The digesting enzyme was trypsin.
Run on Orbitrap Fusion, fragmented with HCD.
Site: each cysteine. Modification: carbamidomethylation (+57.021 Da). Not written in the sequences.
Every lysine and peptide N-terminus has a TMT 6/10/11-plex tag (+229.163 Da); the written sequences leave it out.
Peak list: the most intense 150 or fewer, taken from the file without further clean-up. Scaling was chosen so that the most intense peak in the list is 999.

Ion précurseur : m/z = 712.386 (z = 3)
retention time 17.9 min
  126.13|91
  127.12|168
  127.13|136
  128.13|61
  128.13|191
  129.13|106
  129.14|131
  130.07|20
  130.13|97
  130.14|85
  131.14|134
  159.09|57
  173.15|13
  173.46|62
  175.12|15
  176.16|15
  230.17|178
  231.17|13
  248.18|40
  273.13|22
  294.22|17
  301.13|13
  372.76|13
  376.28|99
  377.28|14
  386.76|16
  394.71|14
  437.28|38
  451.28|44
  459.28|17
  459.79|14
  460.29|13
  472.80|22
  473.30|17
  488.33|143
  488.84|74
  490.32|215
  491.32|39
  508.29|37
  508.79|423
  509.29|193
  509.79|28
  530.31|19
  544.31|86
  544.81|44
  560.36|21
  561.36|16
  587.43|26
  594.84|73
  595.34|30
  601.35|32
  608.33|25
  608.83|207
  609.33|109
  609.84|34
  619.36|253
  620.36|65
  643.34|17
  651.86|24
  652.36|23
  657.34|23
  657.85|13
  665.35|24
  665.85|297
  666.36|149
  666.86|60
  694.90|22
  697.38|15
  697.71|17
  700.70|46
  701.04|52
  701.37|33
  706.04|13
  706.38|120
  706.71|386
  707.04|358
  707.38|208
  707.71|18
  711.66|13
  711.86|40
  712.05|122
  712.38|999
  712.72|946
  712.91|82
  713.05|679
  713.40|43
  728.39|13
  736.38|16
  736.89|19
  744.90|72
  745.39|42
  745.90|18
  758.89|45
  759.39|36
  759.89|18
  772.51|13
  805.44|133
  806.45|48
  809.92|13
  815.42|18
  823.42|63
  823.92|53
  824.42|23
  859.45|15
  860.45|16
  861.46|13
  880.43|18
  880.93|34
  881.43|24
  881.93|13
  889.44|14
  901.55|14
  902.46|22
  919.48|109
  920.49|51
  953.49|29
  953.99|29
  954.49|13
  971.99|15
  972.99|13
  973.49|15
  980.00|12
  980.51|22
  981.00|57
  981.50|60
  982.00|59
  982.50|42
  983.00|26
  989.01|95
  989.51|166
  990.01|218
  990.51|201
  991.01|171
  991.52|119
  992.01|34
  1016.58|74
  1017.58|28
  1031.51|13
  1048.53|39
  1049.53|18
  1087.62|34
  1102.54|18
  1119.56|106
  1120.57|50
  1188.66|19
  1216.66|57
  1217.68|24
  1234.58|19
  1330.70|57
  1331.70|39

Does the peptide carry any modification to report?
Negative.

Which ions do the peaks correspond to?
126.13,reporter ion
127.12,reporter ion
127.13,reporter ion
128.13,reporter ion
128.13,reporter ion
129.13,reporter ion
129.14,reporter ion
130.13,reporter ion
130.14,reporter ion
131.14,reporter ion
159.09,W immonium
230.17,tag ion
231.17,tag ion isotope
273.13,int(NW-CO)
294.22,b1++
301.13,int(NW)
376.28,y1
377.28,y1 isotope
386.76,b3++
394.71,y4-NH3++
451.28,b4++
490.32,y2
491.32,y2 isotope
508.79,b5++
509.29,b5++ isotope
509.79,b5++ 2nd isotope
544.31,b6++
544.81,b6++ isotope
587.43,b1
601.35,y3-H2O
608.83,b7++
609.33,b7++ isotope
609.84,b7++ 2nd isotope
619.36,y3
620.36,y3 isotope
657.34,b8-NH3++
657.85,b8-NH3++ isotope
665.85,b8++
666.36,b8++ isotope
666.86,b8++ 2nd isotope
706.38,p-H2O+++
706.71,p-NH3+++
707.04,p-NH3+++ isotope
707.38,p-NH3+++ 2nd isotope
707.71,p-NH3+++ 3rd isotope
712.38,p+++
712.72,p+++ isotope
713.05,p+++ 2nd isotope
758.89,b9++
759.39,b9++ isotope
759.89,b9++ 2nd isotope
772.51,b3
805.44,y4
806.45,y4 isotope
823.42,b10++
823.92,b10++ isotope
824.42,b10++ 2nd isotope
880.43,b11++
880.93,b11++ isotope
881.43,b11++ 2nd isotope
881.93,b11++ 3rd isotope
901.55,b4
902.46,y5-NH3
919.48,y5
920.49,y5 isotope
1016.58,b5
1017.58,b5 isotope
1031.51,y6-NH3
1048.53,y6
1049.53,y6 isotope
1087.62,b6
1102.54,y7-NH3
1119.56,y7
1120.57,y7 isotope
1188.66,a7
1216.66,b7
1234.58,y8
1330.70,b8
1331.70,b8 isotope

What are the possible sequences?
1) KANEDAENWENK (0.99)

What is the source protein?
Testis-specific gene 10 protein (TSGA10, Q9BZW7), residues 419 to 430.